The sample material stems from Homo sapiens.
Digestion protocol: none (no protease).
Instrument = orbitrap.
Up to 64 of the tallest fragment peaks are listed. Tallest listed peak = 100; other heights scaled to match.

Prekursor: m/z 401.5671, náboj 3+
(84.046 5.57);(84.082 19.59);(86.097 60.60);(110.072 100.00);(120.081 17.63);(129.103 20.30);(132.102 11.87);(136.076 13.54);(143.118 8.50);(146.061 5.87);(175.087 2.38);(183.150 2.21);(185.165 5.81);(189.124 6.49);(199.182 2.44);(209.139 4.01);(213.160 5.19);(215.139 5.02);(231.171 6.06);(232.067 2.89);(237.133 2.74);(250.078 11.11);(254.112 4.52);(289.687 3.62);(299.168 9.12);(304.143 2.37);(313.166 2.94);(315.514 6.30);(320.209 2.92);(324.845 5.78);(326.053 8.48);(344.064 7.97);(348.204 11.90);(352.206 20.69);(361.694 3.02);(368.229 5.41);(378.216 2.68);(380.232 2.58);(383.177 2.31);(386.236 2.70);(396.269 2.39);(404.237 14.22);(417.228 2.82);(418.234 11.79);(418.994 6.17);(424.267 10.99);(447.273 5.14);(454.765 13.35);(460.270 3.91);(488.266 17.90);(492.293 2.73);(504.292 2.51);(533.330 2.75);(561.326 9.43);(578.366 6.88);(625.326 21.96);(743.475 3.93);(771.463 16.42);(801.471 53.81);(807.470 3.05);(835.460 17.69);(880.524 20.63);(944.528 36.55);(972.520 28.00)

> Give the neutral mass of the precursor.
1201.679 Da, where the mass equals 3 times (m/z − 1.00728).

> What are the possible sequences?
RM[Oxidation]LAHPLHVI
Reliability: near certain, 99%

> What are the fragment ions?
| m/z | ion |
|---|---|
| 86.10 | L/I immonium |
| 110.07 | H immonium |
| 132.10 | y1 |
| 209.14 | internal HV-CO |
| 213.16 | y2-H2O |
| 231.17 | y2 |
| 237.13 | internal HV |
| 289.69 | y5++ |
| 304.14 | b2 |
| 313.17 | b5++ |
| 348.20 | internal HPL |
| 361.69 | b6++ |
| 368.23 | y3 |
| 380.23 | prec-CH4SO+++ |
| 417.23 | b3 |
| 418.23 | b7++ |
| 424.27 | b4-CH4SO |
| 447.27 | internal PLHV |
| 460.27 | a4 |
| 488.27 | b4 |
| 561.33 | b5-CH4SO |
| 578.37 | y5 |
| 625.33 | b5 |
| 771.46 | b7-CH4SO |
| 807.47 | a7 |
| 835.46 | b7 |
| 944.53 | a8 |
| 972.52 | b8 |

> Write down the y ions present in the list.
y1, y2, y3 and y5.

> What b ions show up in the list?
b2, b3, b4, b5, b6, b7 and b8.

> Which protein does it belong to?
Mitochondrial carrier homolog 1 (MTCH1, Q9NZJ7), residues 209 to 218.